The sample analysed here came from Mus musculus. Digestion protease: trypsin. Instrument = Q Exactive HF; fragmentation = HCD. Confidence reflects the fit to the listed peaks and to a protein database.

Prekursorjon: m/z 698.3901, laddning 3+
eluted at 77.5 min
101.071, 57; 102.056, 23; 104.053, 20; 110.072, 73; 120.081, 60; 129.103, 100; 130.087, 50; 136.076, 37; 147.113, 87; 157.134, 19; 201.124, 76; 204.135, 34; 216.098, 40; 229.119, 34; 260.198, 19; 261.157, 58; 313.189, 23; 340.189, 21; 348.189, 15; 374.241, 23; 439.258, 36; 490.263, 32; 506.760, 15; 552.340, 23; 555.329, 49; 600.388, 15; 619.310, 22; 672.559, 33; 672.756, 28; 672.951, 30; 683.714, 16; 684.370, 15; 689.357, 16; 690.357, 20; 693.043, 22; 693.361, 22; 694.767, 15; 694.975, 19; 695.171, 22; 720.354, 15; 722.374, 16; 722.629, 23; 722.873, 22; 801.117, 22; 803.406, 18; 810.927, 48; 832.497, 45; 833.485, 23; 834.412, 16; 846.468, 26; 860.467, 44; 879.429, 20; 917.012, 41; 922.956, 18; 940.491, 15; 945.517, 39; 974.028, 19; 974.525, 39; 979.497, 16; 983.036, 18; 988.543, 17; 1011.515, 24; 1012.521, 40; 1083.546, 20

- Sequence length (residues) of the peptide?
  A total of 18 residues.

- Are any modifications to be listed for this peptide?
  The answer is no.

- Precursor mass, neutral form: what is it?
  2092.148 Da, where the mass equals 3 times (m/z − 1.00728).

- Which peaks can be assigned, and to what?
  147.113 y1, 204.135 y2, 261.157 y3, 374.241 y4, 439.258 y8²⁺, 832.497 y14²⁺, 216.098 b2, 940.491 b8, 690.357 b11²⁺, 810.927 b13²⁺, 860.467 b14²⁺, 917.012 b15²⁺, 945.517 b16²⁺, 974.028 b17²⁺, 129.103 y1-H2O, 130.087 y1-NH3, 101.071 imm Q, 136.076 imm Y, 974.525 b17²⁺ M+1

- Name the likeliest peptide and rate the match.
  * TNVDPTRRYLYLQVLGGK [0.99]

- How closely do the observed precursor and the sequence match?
  Theory gives m/z 698.3883; the error is then +2.6 ppm.

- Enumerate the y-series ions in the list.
  y1, y2, y3, y4, y8 and y14.

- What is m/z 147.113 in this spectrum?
  You are looking at y1 at m/z 147.113, which corresponds to the last residue (K), charge 1+.

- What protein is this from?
  Centrosomal protein of 76 kDa (Cep76, Q0VEJ0), residues 99 to 116.